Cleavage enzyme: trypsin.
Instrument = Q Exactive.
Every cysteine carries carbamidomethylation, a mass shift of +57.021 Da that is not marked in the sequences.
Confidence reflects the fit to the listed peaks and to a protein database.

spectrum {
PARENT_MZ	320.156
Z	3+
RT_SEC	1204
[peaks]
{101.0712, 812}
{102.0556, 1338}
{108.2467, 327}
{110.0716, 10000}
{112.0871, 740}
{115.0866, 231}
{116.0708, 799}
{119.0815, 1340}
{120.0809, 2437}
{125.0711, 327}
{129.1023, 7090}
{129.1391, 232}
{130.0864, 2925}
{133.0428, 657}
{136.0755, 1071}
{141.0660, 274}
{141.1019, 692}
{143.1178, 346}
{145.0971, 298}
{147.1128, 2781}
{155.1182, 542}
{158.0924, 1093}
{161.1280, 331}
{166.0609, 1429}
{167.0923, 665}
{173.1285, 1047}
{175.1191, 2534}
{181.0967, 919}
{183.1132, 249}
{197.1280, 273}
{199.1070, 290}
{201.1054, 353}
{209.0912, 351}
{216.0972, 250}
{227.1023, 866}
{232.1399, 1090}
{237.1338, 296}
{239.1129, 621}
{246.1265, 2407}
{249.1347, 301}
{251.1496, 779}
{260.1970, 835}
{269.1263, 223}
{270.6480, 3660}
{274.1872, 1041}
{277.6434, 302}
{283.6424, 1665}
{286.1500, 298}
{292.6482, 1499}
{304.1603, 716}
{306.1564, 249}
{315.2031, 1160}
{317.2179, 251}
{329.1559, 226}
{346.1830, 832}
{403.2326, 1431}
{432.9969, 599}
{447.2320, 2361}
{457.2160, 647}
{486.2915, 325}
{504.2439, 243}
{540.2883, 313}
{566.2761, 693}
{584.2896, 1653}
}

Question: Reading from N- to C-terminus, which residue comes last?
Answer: R, arginine.

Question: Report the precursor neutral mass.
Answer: Mass (neutral) 957.446 Da, computed as (m/z − 1.00728) × 3.

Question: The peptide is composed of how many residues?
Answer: Length: 8 residues.

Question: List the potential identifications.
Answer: TCIHTNGR
Confidence: very strong, 99%

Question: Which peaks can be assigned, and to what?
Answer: imm(H) (110.0716), y1 (175.1191), y4 (447.2320), y5-H2O^2+ (283.6424), y5 (584.2896), y5^2+ (292.6482), y1-NH3 (158.0924), y2 (232.1399), y3 (346.1830), imm(R-NH3) (112.0871), y5-H2O (566.2761), imm(C(cam)) (133.0428), y3-NH3 (329.1559)

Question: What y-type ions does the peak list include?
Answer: y1, y2, y3, y4 and y5.

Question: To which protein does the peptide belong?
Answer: Cathepsin B (Ctsb, P10605), residues 121 to 128.

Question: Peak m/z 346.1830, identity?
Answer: mz=346.1830; ion=y3; description=the last 3 residues (NGR), charge 1+

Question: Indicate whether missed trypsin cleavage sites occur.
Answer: Missed cleavages: none.